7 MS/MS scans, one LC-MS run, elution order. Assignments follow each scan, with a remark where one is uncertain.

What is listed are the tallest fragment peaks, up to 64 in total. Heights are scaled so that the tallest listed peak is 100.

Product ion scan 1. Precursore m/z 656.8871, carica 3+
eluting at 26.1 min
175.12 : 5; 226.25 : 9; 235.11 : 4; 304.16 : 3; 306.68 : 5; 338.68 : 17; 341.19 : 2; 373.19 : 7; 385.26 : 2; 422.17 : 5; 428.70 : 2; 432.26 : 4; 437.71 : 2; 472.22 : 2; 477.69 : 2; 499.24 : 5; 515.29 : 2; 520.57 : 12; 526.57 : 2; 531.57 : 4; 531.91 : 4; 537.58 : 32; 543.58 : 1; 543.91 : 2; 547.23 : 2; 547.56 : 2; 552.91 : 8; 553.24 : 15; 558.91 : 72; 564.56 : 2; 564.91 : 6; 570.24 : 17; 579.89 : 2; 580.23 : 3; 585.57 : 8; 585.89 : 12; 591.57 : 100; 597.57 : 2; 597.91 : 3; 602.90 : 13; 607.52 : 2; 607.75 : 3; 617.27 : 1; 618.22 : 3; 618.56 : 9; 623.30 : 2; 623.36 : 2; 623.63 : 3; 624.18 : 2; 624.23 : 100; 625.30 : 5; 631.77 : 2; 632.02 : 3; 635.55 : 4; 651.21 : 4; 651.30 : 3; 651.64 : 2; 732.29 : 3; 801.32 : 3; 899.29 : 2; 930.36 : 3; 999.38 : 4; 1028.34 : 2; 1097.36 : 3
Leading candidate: DFS(ph)REDS(ph)ES(ph)PM(ox)KER (90%)
Elemental formula: C69H112N21O38P3S
Mass error: -0.8 ppm
Share of listed intensity explained: 30%
Observed mass: 1967.639 Da
Assigned peaks:
175.12 : 5 y1; 226.25 : 9 unassigned; 235.11 : 4 a2; 304.16 : 3 y2; 306.68 : 5 y5-CH4SO 2+; 338.68 : 17 y5 2+; 341.19 : 2 unassigned; 373.19 : 7 y6-H3PO4 2+; 385.26 : 2 unassigned; 422.17 : 5 y6 2+; 428.70 : 2 unassigned; 432.26 : 4 y3; 437.71 : 2 y7-H3PO4 2+; 472.22 : 2 unassigned; 477.69 : 2 y7-H2O 2+; 499.24 : 5 unassigned; 515.29 : 2 y4-CH4SO; 520.57 : 12 unassigned; 526.57 : 2 unassigned; 531.57 : 4 unassigned; 531.91 : 4 unassigned; 537.58 : 32 unassigned; 543.58 : 1 unassigned; 543.91 : 2 unassigned; 547.23 : 2 unassigned; 547.56 : 2 unassigned; 552.91 : 8 unassigned; 553.24 : 15 unassigned; 558.91 : 72 unassigned; 564.56 : 2 unassigned; 564.91 : 6 unassigned; 570.24 : 17 unassigned; 579.89 : 2 unassigned; 580.23 : 3 unassigned; 585.57 : 8 unassigned; 585.89 : 12 unassigned; 591.57 : 100 unassigned; 597.57 : 2 unassigned; 597.91 : 3 unassigned; 602.90 : 13 unassigned; 607.52 : 2 unassigned; 607.75 : 3 unassigned; 617.27 : 1 b5-H3PO4; 618.22 : 3 unassigned; 618.56 : 9 unassigned; 623.30 : 2 unassigned; 623.36 : 2 unassigned; 623.63 : 3 unassigned; 624.18 : 2 unassigned; 624.23 : 100 precursor-H3PO4 3+; 625.30 : 5 unassigned; 631.77 : 2 unassigned; 632.02 : 3 unassigned; 635.55 : 4 precursor-CH4SO 3+; 651.21 : 4 precursor-NH3 3+; 651.30 : 3 unassigned; 651.64 : 2 unassigned; 732.29 : 3 b6-H3PO4; 801.32 : 3 unassigned; 899.29 : 2 b7-H3PO4; 930.36 : 3 unassigned; 999.38 : 4 unassigned; 1028.34 : 2 b8-H3PO4; 1097.36 : 3 unassigned

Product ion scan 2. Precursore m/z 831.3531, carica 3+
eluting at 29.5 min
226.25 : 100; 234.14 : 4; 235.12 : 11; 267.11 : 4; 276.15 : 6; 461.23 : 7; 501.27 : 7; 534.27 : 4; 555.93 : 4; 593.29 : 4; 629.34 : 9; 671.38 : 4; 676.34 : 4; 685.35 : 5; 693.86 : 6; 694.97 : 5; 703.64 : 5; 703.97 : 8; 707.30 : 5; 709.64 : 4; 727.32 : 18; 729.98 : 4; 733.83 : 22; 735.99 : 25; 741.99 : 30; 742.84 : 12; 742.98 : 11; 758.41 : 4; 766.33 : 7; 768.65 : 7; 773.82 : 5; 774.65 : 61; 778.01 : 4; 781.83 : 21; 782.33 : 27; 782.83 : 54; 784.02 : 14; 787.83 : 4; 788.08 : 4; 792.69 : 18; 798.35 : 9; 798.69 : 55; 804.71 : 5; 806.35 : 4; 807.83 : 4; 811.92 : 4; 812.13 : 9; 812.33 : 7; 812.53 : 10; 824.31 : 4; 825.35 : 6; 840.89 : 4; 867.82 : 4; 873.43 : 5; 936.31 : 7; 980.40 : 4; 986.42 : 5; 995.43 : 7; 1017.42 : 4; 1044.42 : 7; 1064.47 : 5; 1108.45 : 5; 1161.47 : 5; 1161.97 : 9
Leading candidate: VAPHETEDNN(deam)T(ph)SDKDSPIANEK (50%) or VAPHETEDN(deam)NT(ph)SDKDSPIANEK (25%)
Observed mass: 2491.037 Da
Assigned peaks (first sequence):
226.25 : 100 unassigned; 234.14 : 4 unassigned; 235.12 : 11 unassigned; 267.11 : 4 unassigned; 276.15 : 6 y2; 461.23 : 7 y4; 501.27 : 7 y9 2+; 534.27 : 4 b5; 555.93 : 4 unassigned; 593.29 : 4 y11-H2O 2+; 629.34 : 9 unassigned; 671.38 : 4 y6; 676.34 : 4 unassigned; 685.35 : 5 unassigned; 693.86 : 6 unassigned; 694.97 : 5 unassigned; 703.64 : 5 unassigned; 703.97 : 8 unassigned; 707.30 : 5 unassigned; 709.64 : 4 unassigned; 727.32 : 18 unassigned; 729.98 : 4 unassigned; 733.83 : 22 unassigned; 735.99 : 25 unassigned; 741.99 : 30 unassigned; 742.84 : 12 unassigned; 742.98 : 11 unassigned; 758.41 : 4 y7; 766.33 : 7 unassigned; 768.65 : 7 unassigned; 773.82 : 5 unassigned; 774.65 : 61 y20 3+; 778.01 : 4 unassigned; 781.83 : 21 unassigned; 782.33 : 27 unassigned; 782.83 : 54 unassigned; 784.02 : 14 unassigned; 787.83 : 4 unassigned; 788.08 : 4 unassigned; 792.69 : 18 unassigned; 798.35 : 9 y14-H2O 2+; 798.69 : 55 precursor-H3PO4 3+; 804.71 : 5 unassigned; 806.35 : 4 unassigned; 807.83 : 4 unassigned; 811.92 : 4 unassigned; 812.13 : 9 unassigned; 812.33 : 7 unassigned; 812.53 : 10 unassigned; 824.31 : 4 unassigned; 825.35 : 6 precursor-H2O 3+; 840.89 : 4 unassigned; 867.82 : 4 b15 2+; 873.43 : 5 y8; 936.31 : 7 unassigned; 980.40 : 4 unassigned; 986.42 : 5 unassigned; 995.43 : 7 y18-H3PO4 2+; 1017.42 : 4 unassigned; 1044.42 : 7 y18 2+; 1064.47 : 5 unassigned; 1108.45 : 5 b10; 1161.47 : 5 y20 2+; 1161.97 : 9 y20 2+ isotope

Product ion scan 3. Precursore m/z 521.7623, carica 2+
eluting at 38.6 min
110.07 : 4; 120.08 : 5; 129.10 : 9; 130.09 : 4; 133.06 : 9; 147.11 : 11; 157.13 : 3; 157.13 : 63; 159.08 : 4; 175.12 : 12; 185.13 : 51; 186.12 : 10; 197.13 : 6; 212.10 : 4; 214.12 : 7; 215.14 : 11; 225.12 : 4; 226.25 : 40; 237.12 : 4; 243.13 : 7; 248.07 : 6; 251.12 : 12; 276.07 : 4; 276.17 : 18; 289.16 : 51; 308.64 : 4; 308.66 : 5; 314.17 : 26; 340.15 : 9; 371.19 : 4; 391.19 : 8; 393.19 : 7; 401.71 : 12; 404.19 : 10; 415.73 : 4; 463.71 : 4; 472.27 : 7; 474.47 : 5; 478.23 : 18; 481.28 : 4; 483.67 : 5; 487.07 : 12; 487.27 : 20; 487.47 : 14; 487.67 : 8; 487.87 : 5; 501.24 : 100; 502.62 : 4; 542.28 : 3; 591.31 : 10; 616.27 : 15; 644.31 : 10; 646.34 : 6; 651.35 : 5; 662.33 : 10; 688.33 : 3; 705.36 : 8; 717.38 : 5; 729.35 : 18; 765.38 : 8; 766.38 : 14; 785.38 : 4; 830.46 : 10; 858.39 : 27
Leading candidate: ALEIDPN(deam)NR (98%)
Elemental formula: C43H71N13O17
Mass error: +0.9 ppm
Share of listed intensity explained: 51%
Observed mass: 1041.510 Da
Assigned peaks:
110.07 : 4 unassigned; 120.08 : 5 unassigned; 129.10 : 9 unassigned; 130.09 : 4 unassigned; 133.06 : 9 unassigned; 147.11 : 11 unassigned; 157.13 : 3 unassigned; 157.13 : 63 a2; 159.08 : 4 unassigned; 175.12 : 12 y1; 185.13 : 51 b2; 186.12 : 10 unassigned; 197.13 : 6 unassigned; 212.10 : 4 unassigned; 214.12 : 7 unassigned; 215.14 : 11 internal LE-CO; 225.12 : 4 internal LE-H2O; 226.25 : 40 unassigned; 237.12 : 4 unassigned; 243.13 : 7 internal LE; 248.07 : 6 unassigned; 251.12 : 12 y4 2+; 276.07 : 4 unassigned; 276.17 : 18 unassigned; 289.16 : 51 y2; 308.64 : 4 y5 2+; 308.66 : 5 unassigned; 314.17 : 26 b3; 340.15 : 9 unassigned; 371.19 : 4 unassigned; 391.19 : 8 unassigned; 393.19 : 7 unassigned; 401.71 : 12 unassigned; 404.19 : 10 y3; 415.73 : 4 unassigned; 463.71 : 4 unassigned; 472.27 : 7 unassigned; 474.47 : 5 unassigned; 478.23 : 18 unassigned; 481.28 : 4 unassigned; 483.67 : 5 unassigned; 487.07 : 12 unassigned; 487.27 : 20 unassigned; 487.47 : 14 unassigned; 487.67 : 8 unassigned; 487.87 : 5 unassigned; 501.24 : 100 y4; 502.62 : 4 unassigned; 542.28 : 3 b5; 591.31 : 10 unassigned; 616.27 : 15 y5; 644.31 : 10 unassigned; 646.34 : 6 unassigned; 651.35 : 5 unassigned; 662.33 : 10 unassigned; 688.33 : 3 unassigned; 705.36 : 8 unassigned; 717.38 : 5 unassigned; 729.35 : 18 y6; 765.38 : 8 unassigned; 766.38 : 14 unassigned; 785.38 : 4 unassigned; 830.46 : 10 unassigned; 858.39 : 27 y7

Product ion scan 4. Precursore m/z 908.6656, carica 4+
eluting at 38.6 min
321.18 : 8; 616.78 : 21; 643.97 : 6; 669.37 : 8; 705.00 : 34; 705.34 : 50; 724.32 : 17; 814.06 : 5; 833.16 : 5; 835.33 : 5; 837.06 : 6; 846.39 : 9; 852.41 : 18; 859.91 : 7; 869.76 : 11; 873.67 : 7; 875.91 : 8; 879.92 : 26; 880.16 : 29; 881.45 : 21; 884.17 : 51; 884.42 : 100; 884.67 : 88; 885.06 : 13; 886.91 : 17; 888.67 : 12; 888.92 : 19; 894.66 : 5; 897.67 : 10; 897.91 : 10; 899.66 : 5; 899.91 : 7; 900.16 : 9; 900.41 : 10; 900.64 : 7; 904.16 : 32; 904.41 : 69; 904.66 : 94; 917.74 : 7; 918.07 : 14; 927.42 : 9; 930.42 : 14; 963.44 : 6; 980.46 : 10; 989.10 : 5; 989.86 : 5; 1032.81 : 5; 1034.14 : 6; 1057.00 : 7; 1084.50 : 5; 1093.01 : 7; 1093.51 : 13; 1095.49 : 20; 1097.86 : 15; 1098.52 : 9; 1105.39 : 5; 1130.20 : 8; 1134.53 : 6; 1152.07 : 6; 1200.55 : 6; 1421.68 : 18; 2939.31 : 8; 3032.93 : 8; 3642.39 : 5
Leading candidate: NEGVIRPN(deam)GGT(ph)AGNTPSRPINSQHDQSTNQTSSK via the M+1 peak (85%)
Elemental formula: C142H233N50O60P
Share of listed intensity explained: 34%
Observed mass: 3630.633 Da (M+1 peak)
Assigned peaks:
321.18 : 8 y3; 616.78 : 21 y11 2+; 643.97 : 6 unassigned; 669.37 : 8 b6; 705.00 : 34 unassigned; 705.34 : 50 unassigned; 724.32 : 17 y13 2+; 814.06 : 5 unassigned; 833.16 : 5 unassigned; 835.33 : 5 unassigned; 837.06 : 6 unassigned; 846.39 : 9 unassigned; 852.41 : 18 y8; 859.91 : 7 unassigned; 869.76 : 11 unassigned; 873.67 : 7 unassigned; 875.91 : 8 unassigned; 879.92 : 26 unassigned; 880.16 : 29 unassigned; 881.45 : 21 b8; 884.17 : 51 unassigned; 884.42 : 100 unassigned; 884.67 : 88 unassigned; 885.06 : 13 unassigned; 886.91 : 17 unassigned; 888.67 : 12 unassigned; 888.92 : 19 unassigned; 894.66 : 5 unassigned; 897.67 : 10 unassigned; 897.91 : 10 unassigned; 899.66 : 5 unassigned; 899.91 : 7 unassigned; 900.16 : 9 unassigned; 900.41 : 10 unassigned; 900.64 : 7 unassigned; 904.16 : 32 precursor-NH3 4+; 904.41 : 69 precursor-NH3 4+ isotope; 904.66 : 94 precursor-NH3 4+ 2nd isotope; 917.74 : 7 unassigned; 918.07 : 14 unassigned; 927.42 : 9 unassigned; 930.42 : 14 b18 2+; 963.44 : 6 y9-NH3; 980.46 : 10 y9; 989.10 : 5 unassigned; 989.86 : 5 unassigned; 1032.81 : 5 unassigned; 1034.14 : 6 unassigned; 1057.00 : 7 unassigned; 1084.50 : 5 unassigned; 1093.01 : 7 unassigned; 1093.51 : 13 unassigned; 1095.49 : 20 y10; 1097.86 : 15 unassigned; 1098.52 : 9 y20-NH3 2+; 1105.39 : 5 unassigned; 1130.20 : 8 unassigned; 1134.53 : 6 unassigned; 1152.07 : 6 unassigned; 1200.55 : 6 unassigned; 1421.68 : 18 b15-H3PO4; 2939.31 : 8 unassigned; 3032.93 : 8 unassigned; 3642.39 : 5 unassigned

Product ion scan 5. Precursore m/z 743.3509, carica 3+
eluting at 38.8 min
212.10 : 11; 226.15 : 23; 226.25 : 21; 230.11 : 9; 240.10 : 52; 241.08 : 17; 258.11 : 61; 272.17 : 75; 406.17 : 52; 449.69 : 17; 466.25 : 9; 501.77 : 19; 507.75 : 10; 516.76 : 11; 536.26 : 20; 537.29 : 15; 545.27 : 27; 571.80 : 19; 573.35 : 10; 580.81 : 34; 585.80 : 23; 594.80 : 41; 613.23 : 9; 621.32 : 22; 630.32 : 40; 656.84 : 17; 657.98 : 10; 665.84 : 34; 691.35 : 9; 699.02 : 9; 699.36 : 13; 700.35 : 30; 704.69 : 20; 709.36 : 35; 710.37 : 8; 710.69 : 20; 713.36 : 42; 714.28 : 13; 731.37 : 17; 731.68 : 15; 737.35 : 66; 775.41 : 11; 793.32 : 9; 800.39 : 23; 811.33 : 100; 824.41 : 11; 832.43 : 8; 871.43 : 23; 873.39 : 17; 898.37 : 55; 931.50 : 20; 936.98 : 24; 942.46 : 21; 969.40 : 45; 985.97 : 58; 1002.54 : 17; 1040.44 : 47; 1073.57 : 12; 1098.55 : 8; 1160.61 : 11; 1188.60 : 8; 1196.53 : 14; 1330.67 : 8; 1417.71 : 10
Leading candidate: EQPKPHLSN(deam)GVAASPTSSS(ph)PR (90%)
Elemental formula: C90H147N28O36P
Mass error: +1.7 ppm
Share of listed intensity explained: 80%
Observed mass: 2227.031 Da
Assigned peaks:
212.10 : 11 unassigned; 226.15 : 23 internal PK; 226.25 : 21 unassigned; 230.11 : 9 a2; 240.10 : 52 b2-H2O; 241.08 : 17 b2-NH3; 258.11 : 61 b2; 272.17 : 75 y2; 406.17 : 52 y7 2+; 449.69 : 17 y8 2+; 466.25 : 9 unassigned; 501.77 : 19 unassigned; 507.75 : 10 b9-H2O 2+; 516.76 : 11 b9 2+; 536.26 : 20 b10-H2O 2+; 537.29 : 15 unassigned; 545.27 : 27 b10 2+; 571.80 : 19 unassigned; 573.35 : 10 internal PKPHL; 580.81 : 34 unassigned; 585.80 : 23 b11-H2O 2+; 594.80 : 41 b11 2+; 613.23 : 9 y5; 621.32 : 22 b12-H2O 2+; 630.32 : 40 b12 2+; 656.84 : 17 b13-H2O 2+; 657.98 : 10 unassigned; 665.84 : 34 b13 2+; 691.35 : 9 unassigned; 699.02 : 9 unassigned; 699.36 : 13 b6-H2O; 700.35 : 30 unassigned; 704.69 : 20 unassigned; 709.36 : 35 b14 2+; 710.37 : 8 unassigned; 710.69 : 20 precursor-H3PO4 3+; 713.36 : 42 y7-H3PO4; 714.28 : 13 y6; 731.37 : 17 unassigned; 731.68 : 15 unassigned; 737.35 : 66 precursor-H2O 3+; 775.41 : 11 unassigned; 793.32 : 9 y7-H2O; 800.39 : 23 y8-H3PO4; 811.33 : 100 y7; 824.41 : 11 y17-H3PO4 2+; 832.43 : 8 unassigned; 871.43 : 23 y9-H3PO4; 873.39 : 17 y17 2+; 898.37 : 55 y8; 931.50 : 20 unassigned; 936.98 : 24 y19-H3PO4 2+; 942.46 : 21 y10-H3PO4; 969.40 : 45 y9; 985.97 : 58 y19 2+; 1002.54 : 17 unassigned; 1040.44 : 47 y10; 1073.57 : 12 unassigned; 1098.55 : 8 y12-H3PO4; 1160.61 : 11 a11; 1188.60 : 8 b11; 1196.53 : 14 y12; 1330.67 : 8 b13; 1417.71 : 10 b14

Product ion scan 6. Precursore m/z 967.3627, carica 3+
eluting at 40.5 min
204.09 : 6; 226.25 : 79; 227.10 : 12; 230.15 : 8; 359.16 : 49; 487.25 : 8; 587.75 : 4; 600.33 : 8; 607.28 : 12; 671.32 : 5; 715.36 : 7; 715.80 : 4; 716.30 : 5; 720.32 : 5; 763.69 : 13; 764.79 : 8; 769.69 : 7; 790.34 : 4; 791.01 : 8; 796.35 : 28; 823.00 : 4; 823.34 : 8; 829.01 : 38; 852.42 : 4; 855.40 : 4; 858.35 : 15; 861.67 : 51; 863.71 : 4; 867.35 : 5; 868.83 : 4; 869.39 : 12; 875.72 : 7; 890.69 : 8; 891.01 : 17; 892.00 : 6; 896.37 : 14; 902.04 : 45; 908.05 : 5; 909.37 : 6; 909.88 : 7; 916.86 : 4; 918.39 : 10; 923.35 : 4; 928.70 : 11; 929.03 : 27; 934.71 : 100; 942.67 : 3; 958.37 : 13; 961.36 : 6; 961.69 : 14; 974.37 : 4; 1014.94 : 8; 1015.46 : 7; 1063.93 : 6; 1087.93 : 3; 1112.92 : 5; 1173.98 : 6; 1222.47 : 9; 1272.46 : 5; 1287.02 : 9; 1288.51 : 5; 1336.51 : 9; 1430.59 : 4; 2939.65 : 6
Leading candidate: DS(ph)DPPRNS(ph)TDTDKS(ph)EYHDLKPEGG (50%) or DS(ph)DPPRNST(ph)DTDKS(ph)EYHDLKPEGG (20%) or DS(ph)DPPRNSTDT(ph)DKS(ph)EYHDLKPEGG (10%)
Localization is not certain.
Observed mass: 2899.066 Da
Assigned peaks (first sequence):
204.09 : 6 unassigned; 226.25 : 79 unassigned; 227.10 : 12 unassigned; 230.15 : 8 unassigned; 359.16 : 49 y4; 487.25 : 8 y5; 587.75 : 4 unassigned; 600.33 : 8 y6; 607.28 : 12 y11-H3PO4 2+; 671.32 : 5 y12-H3PO4 2+; 715.36 : 7 y7; 715.80 : 4 unassigned; 716.30 : 5 unassigned; 720.32 : 5 y12 2+; 763.69 : 13 unassigned; 764.79 : 8 unassigned; 769.69 : 7 unassigned; 790.34 : 4 unassigned; 791.01 : 8 unassigned; 796.35 : 28 unassigned; 823.00 : 4 unassigned; 823.34 : 8 unassigned; 829.01 : 38 unassigned; 852.42 : 4 y8; 855.40 : 4 unassigned; 858.35 : 15 unassigned; 861.67 : 51 unassigned; 863.71 : 4 unassigned; 867.35 : 5 unassigned; 868.83 : 4 unassigned; 869.39 : 12 unassigned; 875.72 : 7 unassigned; 890.69 : 8 unassigned; 891.01 : 17 unassigned; 892.00 : 6 unassigned; 896.37 : 14 unassigned; 902.04 : 45 unassigned; 908.05 : 5 unassigned; 909.37 : 6 unassigned; 909.88 : 7 unassigned; 916.86 : 4 unassigned; 918.39 : 10 unassigned; 923.35 : 4 unassigned; 928.70 : 11 unassigned; 929.03 : 27 unassigned; 934.71 : 100 precursor-H3PO4 3+; 942.67 : 3 unassigned; 958.37 : 13 unassigned; 961.36 : 6 precursor-H2O 3+; 961.69 : 14 precursor-NH3 3+; 974.37 : 4 unassigned; 1014.94 : 8 unassigned; 1015.46 : 7 unassigned; 1063.93 : 6 unassigned; 1087.93 : 3 unassigned; 1112.92 : 5 unassigned; 1173.98 : 6 unassigned; 1222.47 : 9 b20-H3PO4 2+; 1272.46 : 5 unassigned; 1287.02 : 9 unassigned; 1288.51 : 5 unassigned; 1336.51 : 9 unassigned; 1430.59 : 4 unassigned; 2939.65 : 6 unassigned

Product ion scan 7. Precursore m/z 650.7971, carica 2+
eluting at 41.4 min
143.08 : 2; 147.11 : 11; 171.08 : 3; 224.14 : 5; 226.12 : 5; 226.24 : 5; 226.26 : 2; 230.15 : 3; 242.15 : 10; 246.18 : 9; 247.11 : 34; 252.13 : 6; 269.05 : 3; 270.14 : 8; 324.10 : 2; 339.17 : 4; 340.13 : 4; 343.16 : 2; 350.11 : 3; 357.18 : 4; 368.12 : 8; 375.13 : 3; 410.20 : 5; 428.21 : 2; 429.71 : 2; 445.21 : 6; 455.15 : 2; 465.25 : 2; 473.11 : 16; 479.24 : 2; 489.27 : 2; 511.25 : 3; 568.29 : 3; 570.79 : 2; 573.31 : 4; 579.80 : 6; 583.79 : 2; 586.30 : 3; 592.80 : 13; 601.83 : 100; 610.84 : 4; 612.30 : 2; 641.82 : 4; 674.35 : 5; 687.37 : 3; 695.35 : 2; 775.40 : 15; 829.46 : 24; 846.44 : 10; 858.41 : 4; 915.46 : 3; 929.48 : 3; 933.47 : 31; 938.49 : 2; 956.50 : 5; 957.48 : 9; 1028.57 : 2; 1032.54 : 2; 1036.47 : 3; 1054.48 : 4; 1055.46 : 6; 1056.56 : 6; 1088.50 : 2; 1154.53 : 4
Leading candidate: S(ph)TVSATTKPTPM (85%) or ST(ph)VSATTKPTPM (10%)
Localization is not certain.
Elemental formula: C51H90N13O22PS
Mass error: +1.1 ppm
Share of listed intensity explained: 35%
Observed mass: 1299.580 Da
Peptide ends: one end was not made by the enzyme
Assigned peaks (first sequence):
143.08 : 2 unassigned; 147.11 : 11 unassigned; 171.08 : 3 b2-H3PO4; 224.14 : 5 unassigned; 226.12 : 5 unassigned; 226.24 : 5 unassigned; 226.26 : 2 unassigned; 230.15 : 3 unassigned; 242.15 : 10 unassigned; 246.18 : 9 unassigned; 247.11 : 34 y2; 252.13 : 6 unassigned; 269.05 : 3 b2; 270.14 : 8 b3-H3PO4; 324.10 : 2 unassigned; 339.17 : 4 unassigned; 340.13 : 4 a3; 343.16 : 2 unassigned; 350.11 : 3 b3-H2O; 357.18 : 4 b4-H3PO4; 368.12 : 8 b3; 375.13 : 3 unassigned; 410.20 : 5 unassigned; 428.21 : 2 b5-H3PO4; 429.71 : 2 unassigned; 445.21 : 6 y4; 455.15 : 2 b4; 465.25 : 2 unassigned; 473.11 : 16 unassigned; 479.24 : 2 unassigned; 489.27 : 2 unassigned; 511.25 : 3 unassigned; 568.29 : 3 unassigned; 570.79 : 2 unassigned; 573.31 : 4 y5; 579.80 : 6 unassigned; 583.79 : 2 unassigned; 586.30 : 3 unassigned; 592.80 : 13 unassigned; 601.83 : 100 unassigned; 610.84 : 4 unassigned; 612.30 : 2 unassigned; 641.82 : 4 unassigned; 674.35 : 5 y6; 687.37 : 3 unassigned; 695.35 : 2 unassigned; 775.40 : 15 y7; 829.46 : 24 unassigned; 846.44 : 10 y8; 858.41 : 4 unassigned; 915.46 : 3 y9-H2O; 929.48 : 3 unassigned; 933.47 : 31 y9; 938.49 : 2 unassigned; 956.50 : 5 b10-H3PO4; 957.48 : 9 unassigned; 1028.57 : 2 unassigned; 1032.54 : 2 y10; 1036.47 : 3 b10-H2O; 1054.48 : 4 b10; 1055.46 : 6 unassigned; 1056.56 : 6 unassigned; 1088.50 : 2 unassigned; 1154.53 : 4 unassigned

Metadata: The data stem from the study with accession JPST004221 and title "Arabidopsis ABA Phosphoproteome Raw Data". The sample originates from Arabidopsis thaliana. Recorded for this sample: strain: Col-0; genotype: wild type; material: root; treatment: abscisic acid (ABA); dose: 50 µM; time: 0 min; extract: phosphopeptide enrichment (HAMMOC). The protein sample was treated with trypsin for digestion. Fragment spectra were generated by HCD and measured on Q Exactive.